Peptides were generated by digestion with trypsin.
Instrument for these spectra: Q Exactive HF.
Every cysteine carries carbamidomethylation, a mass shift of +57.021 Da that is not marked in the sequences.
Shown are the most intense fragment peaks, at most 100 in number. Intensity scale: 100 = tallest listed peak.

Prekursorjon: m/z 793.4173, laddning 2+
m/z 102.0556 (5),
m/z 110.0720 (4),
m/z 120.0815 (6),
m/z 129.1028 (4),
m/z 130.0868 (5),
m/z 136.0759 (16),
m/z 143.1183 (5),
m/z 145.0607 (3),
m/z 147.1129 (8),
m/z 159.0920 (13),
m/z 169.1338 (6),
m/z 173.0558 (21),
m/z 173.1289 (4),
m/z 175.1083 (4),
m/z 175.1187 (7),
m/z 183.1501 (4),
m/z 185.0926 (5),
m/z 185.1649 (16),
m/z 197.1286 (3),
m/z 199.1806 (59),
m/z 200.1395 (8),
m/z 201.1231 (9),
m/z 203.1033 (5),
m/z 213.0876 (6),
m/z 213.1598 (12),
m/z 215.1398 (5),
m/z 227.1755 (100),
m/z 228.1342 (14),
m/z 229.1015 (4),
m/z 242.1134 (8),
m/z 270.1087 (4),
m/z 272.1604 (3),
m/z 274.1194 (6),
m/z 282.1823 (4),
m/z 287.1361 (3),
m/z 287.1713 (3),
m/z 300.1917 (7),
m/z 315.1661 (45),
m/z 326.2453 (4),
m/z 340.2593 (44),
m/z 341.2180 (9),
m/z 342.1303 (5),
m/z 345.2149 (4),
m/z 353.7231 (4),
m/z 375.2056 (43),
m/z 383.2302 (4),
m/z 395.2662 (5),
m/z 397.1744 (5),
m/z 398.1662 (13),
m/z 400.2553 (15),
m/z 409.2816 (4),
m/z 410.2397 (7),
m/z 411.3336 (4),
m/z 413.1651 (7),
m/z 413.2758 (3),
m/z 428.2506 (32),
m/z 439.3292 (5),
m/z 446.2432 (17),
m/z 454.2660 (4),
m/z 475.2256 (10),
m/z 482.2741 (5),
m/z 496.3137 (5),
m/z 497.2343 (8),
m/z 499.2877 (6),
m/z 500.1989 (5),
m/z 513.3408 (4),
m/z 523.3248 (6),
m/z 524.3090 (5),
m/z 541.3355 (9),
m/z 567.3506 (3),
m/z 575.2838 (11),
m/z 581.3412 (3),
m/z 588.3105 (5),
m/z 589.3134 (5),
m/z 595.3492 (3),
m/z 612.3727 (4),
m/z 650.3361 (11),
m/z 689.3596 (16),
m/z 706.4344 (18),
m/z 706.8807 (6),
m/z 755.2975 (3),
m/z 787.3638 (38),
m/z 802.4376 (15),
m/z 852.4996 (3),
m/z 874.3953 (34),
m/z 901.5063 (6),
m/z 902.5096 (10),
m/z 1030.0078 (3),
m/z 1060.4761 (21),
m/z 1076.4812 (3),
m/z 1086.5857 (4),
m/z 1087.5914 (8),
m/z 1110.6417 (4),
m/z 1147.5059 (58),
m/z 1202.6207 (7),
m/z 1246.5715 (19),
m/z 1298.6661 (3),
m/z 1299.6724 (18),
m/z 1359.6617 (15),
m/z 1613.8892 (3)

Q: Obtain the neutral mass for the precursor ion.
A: 1584.820 Da, from (m/z − 1.00728) × 2.

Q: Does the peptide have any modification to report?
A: No, there is none to report.

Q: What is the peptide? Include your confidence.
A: IILVSWSPDEAPMK (confidence 0.99)

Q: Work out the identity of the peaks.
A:
m/z 102.0556: immonium E
m/z 129.1028: y1-18
m/z 130.0868: y1-17
m/z 147.1129: y1
m/z 159.0920: immonium W
m/z 185.0926: internal SP
m/z 185.1649: internal LV-28
m/z 199.1806: a2
m/z 213.0876: internal PD
m/z 213.1598: internal LV
m/z 227.1755: b2
m/z 229.1015: internal PM
m/z 274.1194: internal SW
m/z 282.1823: internal LVS-18
m/z 300.1917: internal LVS
m/z 326.2453: internal ILV
m/z 340.2593: b3
m/z 342.1303: internal PDE
m/z 375.2056: y3
m/z 411.3336: a4
m/z 413.1651: internal PDEA
m/z 413.2758: internal ILVS
m/z 439.3292: b4
m/z 446.2432: y4
m/z 575.2838: y5
m/z 787.3638: y7
m/z 874.3953: y8
m/z 1060.4761: y9
m/z 1147.5059: y10
m/z 1246.5715: y11
m/z 1359.6617: y12

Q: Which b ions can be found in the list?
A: b2, b3 and b4.

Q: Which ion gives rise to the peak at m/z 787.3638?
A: m/z 787.3638 corresponds to y7, i.e. the last 7 residues (PDEAPMK), charge 1+.

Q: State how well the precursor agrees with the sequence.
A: The calculated m/z comes out at 793.4184, for an error of -1.3 ppm.

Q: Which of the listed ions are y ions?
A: y1, y3, y4, y5, y7, y8, y9, y10, y11 and y12.